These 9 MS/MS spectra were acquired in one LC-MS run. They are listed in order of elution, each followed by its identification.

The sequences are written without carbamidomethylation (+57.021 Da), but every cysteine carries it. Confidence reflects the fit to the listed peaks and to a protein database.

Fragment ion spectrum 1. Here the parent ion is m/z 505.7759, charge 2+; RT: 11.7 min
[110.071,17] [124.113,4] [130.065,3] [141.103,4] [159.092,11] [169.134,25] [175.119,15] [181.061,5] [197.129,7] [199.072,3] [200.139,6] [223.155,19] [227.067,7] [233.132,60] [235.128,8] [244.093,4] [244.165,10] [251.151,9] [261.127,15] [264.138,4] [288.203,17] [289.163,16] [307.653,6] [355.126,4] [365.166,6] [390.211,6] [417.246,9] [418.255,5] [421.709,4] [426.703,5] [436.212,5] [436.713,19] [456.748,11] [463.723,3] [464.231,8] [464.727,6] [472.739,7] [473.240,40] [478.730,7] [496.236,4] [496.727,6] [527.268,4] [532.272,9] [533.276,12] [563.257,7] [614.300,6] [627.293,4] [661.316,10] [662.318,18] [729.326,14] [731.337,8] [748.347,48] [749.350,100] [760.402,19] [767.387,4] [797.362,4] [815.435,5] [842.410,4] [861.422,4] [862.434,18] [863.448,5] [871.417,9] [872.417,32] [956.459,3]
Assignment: HIAISNMPK (0.85)
Molecular formula: C44H75N13O12S
Explained intensity: 10%
Residues whose order the peaks leave open: H1-I2, A3-M7, P8-K9
Fragment matches: 110.071: imm(H), 223.155: a2+, 244.165: y2+, 251.151: b2+, 760.402: y7+, 767.387: b7+
Likely also present: EDQWNIDSHTNR, charge 3, m/z 505.56; its peaks: 175.119: y1+, 289.163: y2+, 390.211: y3+, 527.268: y4+, 614.300: y5+, 729.326: y6+, 842.410: y7+, 956.459: y8+

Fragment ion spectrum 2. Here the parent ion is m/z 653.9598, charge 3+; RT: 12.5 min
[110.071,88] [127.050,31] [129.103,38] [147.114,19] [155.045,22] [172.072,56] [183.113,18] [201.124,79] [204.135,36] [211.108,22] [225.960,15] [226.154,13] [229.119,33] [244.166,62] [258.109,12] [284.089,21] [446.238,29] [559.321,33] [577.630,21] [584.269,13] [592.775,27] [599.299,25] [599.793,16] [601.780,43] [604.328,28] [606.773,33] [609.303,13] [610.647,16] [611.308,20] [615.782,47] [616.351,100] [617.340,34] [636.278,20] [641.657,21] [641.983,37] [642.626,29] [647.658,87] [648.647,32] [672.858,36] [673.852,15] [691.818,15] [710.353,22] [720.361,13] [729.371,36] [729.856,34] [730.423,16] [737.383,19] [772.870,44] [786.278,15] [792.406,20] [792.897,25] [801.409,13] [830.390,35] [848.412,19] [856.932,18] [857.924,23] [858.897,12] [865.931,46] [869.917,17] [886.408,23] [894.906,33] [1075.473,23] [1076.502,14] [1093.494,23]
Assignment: GNEDSPYHVNHTMAYPK (0.99)
Molecular formula: C85H122N24O28S
Explained intensity: 28%
Residues whose order the peaks leave open: G1-N2, S5-Y7, H8-H11, M13-Y15
Fragment matches: 110.071: imm(H), 129.103: y1-H2O+, 147.114: y1+, 155.045: b2-NH3+, 172.072: b2+, 226.154: y2-H2O+, 244.166: y2+, 284.089: b3-NH3+, 599.299: y10++, 609.303: y5+, 710.353: y6+, 720.361: y12-H2O++, 772.870: y13++, 830.390: y14++, 886.408: y15-NH3++, 894.906: y15++

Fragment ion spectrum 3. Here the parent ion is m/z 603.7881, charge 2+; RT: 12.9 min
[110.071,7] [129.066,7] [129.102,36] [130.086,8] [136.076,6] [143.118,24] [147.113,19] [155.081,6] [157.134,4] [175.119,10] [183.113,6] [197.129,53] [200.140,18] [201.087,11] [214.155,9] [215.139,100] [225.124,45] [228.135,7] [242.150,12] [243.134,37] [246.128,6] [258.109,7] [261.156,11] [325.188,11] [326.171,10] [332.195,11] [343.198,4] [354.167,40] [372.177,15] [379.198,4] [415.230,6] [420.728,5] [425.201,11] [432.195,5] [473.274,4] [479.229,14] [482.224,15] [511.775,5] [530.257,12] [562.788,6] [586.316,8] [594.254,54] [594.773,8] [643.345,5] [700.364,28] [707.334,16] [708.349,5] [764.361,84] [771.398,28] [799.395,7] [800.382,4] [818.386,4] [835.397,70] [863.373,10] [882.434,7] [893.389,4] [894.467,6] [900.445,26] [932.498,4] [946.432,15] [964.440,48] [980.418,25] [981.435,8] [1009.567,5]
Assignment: ELEAGIDM[+15.9949]ANK (0.99)
Molecular formula: C49H83N13O20S
Explained intensity: 67%
Residues whose order the peaks leave open: E1-L2
Fragment matches: 129.066: internal-AG, 129.102: y1-H2O+, 130.086: y1-NH3+, 147.113: y1+, 201.087: internal-EA, 215.139: a2+, 225.124: b2-H2O+, 242.150: internal-AGI, 243.134: b2+, 258.109: internal-EAG, 261.156: y2+, 332.195: y3+, 372.177: b3+, 415.230: y4-CH4SO+, 425.201: b4-H2O+, 479.229: y4+, 482.224: b5-H2O+, 530.257: y10-H2O++, 594.254: y5+, 643.345: y6-CH4SO+, 700.364: y7-CH4SO+, 707.334: y6+, 764.361: y7+, 771.398: y8-CH4SO+, 835.397: y8+, 900.445: y9-CH4SO+, 964.440: y9+

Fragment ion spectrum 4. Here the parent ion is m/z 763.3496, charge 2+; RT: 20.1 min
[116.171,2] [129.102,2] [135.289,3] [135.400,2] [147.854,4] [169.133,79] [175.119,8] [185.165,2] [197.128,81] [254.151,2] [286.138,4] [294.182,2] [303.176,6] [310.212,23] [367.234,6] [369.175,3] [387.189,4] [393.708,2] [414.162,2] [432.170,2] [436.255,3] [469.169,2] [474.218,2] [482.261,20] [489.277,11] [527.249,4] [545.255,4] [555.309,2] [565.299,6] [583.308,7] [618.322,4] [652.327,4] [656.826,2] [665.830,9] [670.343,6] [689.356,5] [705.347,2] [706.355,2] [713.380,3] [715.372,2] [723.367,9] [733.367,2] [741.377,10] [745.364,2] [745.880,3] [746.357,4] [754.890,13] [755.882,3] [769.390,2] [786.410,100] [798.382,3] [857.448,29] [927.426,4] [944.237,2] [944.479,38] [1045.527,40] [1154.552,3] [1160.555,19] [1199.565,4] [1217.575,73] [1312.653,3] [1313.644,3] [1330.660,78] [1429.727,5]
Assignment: GGAGENLENTM[+15.9949]AAFK (0.90)
Molecular formula: C63H100N18O24S
Explained intensity: 2%
Residues whose order the peaks leave open: G1-E5, N6-L7, N9-M11, F14-K15
Fragment matches: 129.102: y1-H2O+, 294.182: y2+, 436.255: y4+, 469.169: b6-NH3+, 798.382: y7+, 927.426: y8+, 1154.552: y10+

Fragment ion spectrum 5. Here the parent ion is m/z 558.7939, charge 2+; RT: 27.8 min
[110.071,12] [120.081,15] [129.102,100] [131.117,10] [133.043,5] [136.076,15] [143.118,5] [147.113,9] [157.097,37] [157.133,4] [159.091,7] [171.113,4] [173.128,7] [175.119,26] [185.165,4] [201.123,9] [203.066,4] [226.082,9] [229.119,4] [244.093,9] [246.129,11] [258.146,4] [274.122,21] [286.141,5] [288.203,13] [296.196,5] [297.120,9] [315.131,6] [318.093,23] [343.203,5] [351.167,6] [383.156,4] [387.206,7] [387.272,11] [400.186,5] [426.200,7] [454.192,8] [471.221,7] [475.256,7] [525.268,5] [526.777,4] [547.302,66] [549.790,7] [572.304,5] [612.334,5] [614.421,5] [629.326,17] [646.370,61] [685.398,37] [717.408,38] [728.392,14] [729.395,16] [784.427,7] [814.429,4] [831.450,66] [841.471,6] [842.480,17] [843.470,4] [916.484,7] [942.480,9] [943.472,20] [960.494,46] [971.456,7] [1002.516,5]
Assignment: GVENAVCVLR (0.99)
Molecular formula: C46H81N15O15S
Explained intensity: 64%
Residues whose order the peaks leave open: G1-V2
Fragment matches: 129.102: a2+, 133.043: imm(C(cam)), 143.118: internal-AV-CO, 157.097: b2+, 171.113: internal-AV, 175.119: y1+, 201.123: internal-VE-CO, 226.082: internal-EN-H2O, 229.119: internal-VE, 244.093: internal-EN, 258.146: a3+, 286.141: b3+, 288.203: y2+, 297.120: internal-ENA-H2O, 315.131: internal-ENA, 383.156: b4-NH3+, 387.272: y3+, 400.186: b4+, 454.192: b5-NH3+, 471.221: b5+, 547.302: y4+, 549.790: prec-H2O++, 646.370: y5+, 717.408: y6+, 814.429: y7-NH3+, 831.450: y7+, 942.480: b9+, 943.472: y8-NH3+, 960.494: y8+

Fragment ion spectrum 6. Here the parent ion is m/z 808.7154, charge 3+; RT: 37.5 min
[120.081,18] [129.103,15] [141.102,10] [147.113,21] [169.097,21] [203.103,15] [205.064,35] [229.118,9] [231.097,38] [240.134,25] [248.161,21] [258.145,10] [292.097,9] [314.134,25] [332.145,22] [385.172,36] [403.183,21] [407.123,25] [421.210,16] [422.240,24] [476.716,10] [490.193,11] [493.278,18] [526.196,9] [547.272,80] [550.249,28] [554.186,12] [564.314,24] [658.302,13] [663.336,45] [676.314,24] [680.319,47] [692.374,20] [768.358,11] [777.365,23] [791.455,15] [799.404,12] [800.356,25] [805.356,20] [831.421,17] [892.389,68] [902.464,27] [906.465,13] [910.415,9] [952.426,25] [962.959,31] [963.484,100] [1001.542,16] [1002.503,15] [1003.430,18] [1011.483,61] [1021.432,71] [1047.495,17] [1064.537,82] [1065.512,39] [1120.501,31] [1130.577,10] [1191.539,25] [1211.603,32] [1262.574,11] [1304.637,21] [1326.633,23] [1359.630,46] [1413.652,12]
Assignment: TETAPPPEELPAAVESEEPSDTK (0.99)
Molecular formula: C103H162N24O43
Explained intensity: 60%
Residues whose order the peaks leave open: T1-E2, P6-E9, P19-D21
Fragment matches: 129.103: y1-H2O+, 141.102: internal-AP-CO, 147.113: y1+, 169.097: internal-AP, 203.103: a2+, 229.118: internal-VE, 231.097: b2+, 240.134: internal-PAA, 248.161: y2+, 314.134: b3-H2O+, 332.145: b3+, 385.172: b4-H2O+, 403.183: b4+, 421.210: internal-PPPE, 547.272: y5+, 550.249: internal-PPPEE, 658.302: y6-H2O+, 663.336: internal-PPPEEL, 676.314: y6+, 680.319: y13++, 805.356: y7+, 892.389: y8+, 952.426: b9+, 962.959: y18++, 1003.430: y9-H2O+, 1011.483: y19++, 1021.432: y9+, 1047.495: b10-H2O+, 1065.512: b10+, 1120.501: y10+, 1191.539: y11+, 1262.574: y12+, 1304.637: b13+, 1359.630: y13+
Likely also present: M[+15.9949]GSDFTGDVQAAFQK, charge 2, m/z 809.36; its peaks: 205.064: b2+, 292.097: b3+, 407.123: b4+, 422.240: y3+, 493.278: y4+, 564.314: y5+, 692.374: y6+, 906.465: y8+, 963.484: y9+, 1064.537: y10+, 1211.603: y11+, 1326.633: y12+

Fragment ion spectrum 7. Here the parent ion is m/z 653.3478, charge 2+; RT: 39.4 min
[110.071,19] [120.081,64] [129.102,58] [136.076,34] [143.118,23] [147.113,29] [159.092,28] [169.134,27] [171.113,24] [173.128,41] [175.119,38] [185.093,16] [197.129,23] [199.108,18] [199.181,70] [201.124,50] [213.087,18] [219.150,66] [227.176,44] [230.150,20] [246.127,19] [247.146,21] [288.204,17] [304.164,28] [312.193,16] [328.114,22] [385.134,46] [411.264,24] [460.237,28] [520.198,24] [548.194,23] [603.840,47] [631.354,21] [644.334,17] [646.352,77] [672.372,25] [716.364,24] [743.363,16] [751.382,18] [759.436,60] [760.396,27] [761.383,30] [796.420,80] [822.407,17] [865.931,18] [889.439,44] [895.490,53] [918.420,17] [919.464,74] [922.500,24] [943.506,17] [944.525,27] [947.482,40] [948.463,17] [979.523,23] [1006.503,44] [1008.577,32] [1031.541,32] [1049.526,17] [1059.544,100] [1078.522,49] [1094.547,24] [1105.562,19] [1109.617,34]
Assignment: FVGLEELQQSR (0.90)
Molecular formula: C57H92N16O19
Explained intensity: 21%
Residues whose order the peaks leave open: F1-V2, L7-S10
Fragment matches: 120.081: imm(F), 175.119: y1+, 219.150: a2+, 247.146: b2+, 304.164: b3+, 631.354: y5+, 644.334: prec-H2O++, 743.363: y6-NH3+, 760.396: y6+, 889.439: y7+, 1059.544: y9+

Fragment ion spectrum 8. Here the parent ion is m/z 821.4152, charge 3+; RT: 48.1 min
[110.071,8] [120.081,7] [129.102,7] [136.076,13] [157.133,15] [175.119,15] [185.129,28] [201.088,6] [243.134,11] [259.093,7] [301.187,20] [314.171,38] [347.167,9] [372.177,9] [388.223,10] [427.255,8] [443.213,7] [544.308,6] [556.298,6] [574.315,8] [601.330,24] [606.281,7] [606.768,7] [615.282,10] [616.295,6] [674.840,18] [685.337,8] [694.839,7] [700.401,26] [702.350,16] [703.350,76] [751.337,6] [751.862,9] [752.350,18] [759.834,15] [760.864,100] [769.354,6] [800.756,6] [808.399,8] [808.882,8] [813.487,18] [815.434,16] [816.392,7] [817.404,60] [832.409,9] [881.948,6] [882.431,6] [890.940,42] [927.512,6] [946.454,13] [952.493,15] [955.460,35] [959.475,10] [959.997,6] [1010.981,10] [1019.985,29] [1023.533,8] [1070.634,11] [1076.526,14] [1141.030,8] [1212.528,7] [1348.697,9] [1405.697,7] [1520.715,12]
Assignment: QGTFHSQQSLDYGSLLVGGVSPGK (0.90)
Molecular formula: C108H168N30O36
Explained intensity: 22%
Protein match: Succinate--CoA ligase [ADP/GDP-forming] subunit alpha, mitochondrial (suclg1, A0A8D3BLX3)
Residues whose order the peaks leave open: Q1-L10, G13-L15, G19-V20, P22-K24
Fragment matches: 110.071: imm(H), 120.081: imm(F), 129.102: y1-H2O+, 136.076: imm(Y), 301.187: y3+, 388.223: y4+, 544.308: y6+, 601.330: y7+, 606.281: b11-H2O++, 606.768: b11-NH3++, 615.282: b11++, 700.401: y8+, 759.834: b14-H2O++, 813.487: y9+, 816.392: b15-H2O++, 1070.634: y12+, 1212.528: b11-NH3+, 1348.697: y14+

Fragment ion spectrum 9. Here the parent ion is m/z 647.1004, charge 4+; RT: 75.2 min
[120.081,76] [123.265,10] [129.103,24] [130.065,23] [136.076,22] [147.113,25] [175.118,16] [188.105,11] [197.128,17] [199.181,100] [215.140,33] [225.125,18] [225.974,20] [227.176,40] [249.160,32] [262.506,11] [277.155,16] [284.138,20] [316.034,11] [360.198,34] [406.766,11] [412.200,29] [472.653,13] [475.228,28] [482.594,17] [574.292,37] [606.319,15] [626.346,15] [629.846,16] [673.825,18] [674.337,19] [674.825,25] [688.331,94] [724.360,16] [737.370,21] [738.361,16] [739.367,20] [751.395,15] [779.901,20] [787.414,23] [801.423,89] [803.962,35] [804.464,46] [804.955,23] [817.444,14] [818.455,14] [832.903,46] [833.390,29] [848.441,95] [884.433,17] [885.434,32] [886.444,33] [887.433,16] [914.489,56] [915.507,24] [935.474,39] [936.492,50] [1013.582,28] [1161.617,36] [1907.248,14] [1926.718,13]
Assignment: IIGGSIAPDHSIPWQVLLNVDGQR (0.90)
Molecular formula: C116H185N33O34
Explained intensity: 34%
Residues whose order the peaks leave open: G3-I12, W14-Q15, G22-Q23
Fragment matches: 175.118: y1+, 199.181: a2+, 227.176: b2+, 360.198: y3+, 412.200: internal-PWQ, 475.228: y4+, 574.292: y5+, 629.846: b13++, 688.331: y6+, 801.423: y7+, 914.489: y8+, 1013.582: y9+, 1161.617: b12+

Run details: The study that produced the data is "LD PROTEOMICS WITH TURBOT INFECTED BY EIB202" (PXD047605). Taxon: Scophthalmus maximus. Recorded for this sample: material: liver lipid droplets; time: 48 hours post-injection; treatment: PBS injection (control). Digestion was done with trypsin. Instrument: Q Exactive HF (fragmentation by HCD).